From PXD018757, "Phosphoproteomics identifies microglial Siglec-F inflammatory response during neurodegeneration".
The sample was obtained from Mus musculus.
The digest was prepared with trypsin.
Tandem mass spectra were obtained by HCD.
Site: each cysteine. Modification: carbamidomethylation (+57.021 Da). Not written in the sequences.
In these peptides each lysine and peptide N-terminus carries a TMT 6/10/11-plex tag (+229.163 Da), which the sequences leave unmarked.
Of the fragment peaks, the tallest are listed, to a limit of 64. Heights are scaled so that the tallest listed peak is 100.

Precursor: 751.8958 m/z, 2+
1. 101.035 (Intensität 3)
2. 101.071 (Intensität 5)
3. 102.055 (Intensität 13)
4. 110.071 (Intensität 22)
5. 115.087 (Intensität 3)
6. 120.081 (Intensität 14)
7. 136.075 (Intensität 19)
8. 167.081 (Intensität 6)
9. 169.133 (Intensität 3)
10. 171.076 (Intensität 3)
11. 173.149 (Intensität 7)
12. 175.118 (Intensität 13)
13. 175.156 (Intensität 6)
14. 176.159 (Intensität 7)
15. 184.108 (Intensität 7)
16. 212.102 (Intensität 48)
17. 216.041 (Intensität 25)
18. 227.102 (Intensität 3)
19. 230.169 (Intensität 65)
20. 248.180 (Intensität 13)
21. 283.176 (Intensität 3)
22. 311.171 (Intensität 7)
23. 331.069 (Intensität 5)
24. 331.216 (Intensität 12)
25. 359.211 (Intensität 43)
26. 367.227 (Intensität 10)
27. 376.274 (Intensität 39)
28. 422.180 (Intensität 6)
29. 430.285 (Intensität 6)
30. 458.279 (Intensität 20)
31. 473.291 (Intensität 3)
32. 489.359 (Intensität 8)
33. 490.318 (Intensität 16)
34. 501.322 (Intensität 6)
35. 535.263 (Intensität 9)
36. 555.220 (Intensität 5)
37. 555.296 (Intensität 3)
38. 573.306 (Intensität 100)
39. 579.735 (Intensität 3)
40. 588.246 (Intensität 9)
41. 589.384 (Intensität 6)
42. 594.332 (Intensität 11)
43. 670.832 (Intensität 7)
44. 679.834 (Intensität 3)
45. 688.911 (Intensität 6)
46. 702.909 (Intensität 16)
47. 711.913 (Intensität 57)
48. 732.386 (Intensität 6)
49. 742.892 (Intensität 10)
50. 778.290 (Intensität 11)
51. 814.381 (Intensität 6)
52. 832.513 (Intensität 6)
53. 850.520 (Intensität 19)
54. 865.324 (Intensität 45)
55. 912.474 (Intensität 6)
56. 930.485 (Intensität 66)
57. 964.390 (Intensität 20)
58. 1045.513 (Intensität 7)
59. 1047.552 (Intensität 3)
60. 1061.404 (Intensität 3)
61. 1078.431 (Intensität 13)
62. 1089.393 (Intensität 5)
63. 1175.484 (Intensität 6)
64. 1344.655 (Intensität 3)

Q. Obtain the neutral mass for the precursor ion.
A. It is 1501.777 Da, since (m/z − 1.00728) × 2 gives that value.

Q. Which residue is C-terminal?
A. Lysine, K.

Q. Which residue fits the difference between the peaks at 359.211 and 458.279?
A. gap=99.068; residue=valine (V); residue mass=99.068

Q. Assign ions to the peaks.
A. y1+ +K 376.27, y2+ +I 489.36, y3+ +Y[+79.9663] 732.39, y5+ +PT 930.49, y6+ +D 1045.51, b1+ +E 359.21, b2+ +V 458.28, b3+ +D 573.31, y5-H2O+ 912.47, b3-H2O+ 555.30, a1+ 331.22, a2+ 430.29, prec-H3PO4++ 702.91, prec-H2O++ 742.89, int. PTY[+79.9663]I 555.22, immonium E 102.06, immonium Y 136.08, immonium Y(ph) 216.04, cleaved tag 230.17

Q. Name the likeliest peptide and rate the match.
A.
1. EVDPTY[+79.9663]IK, secure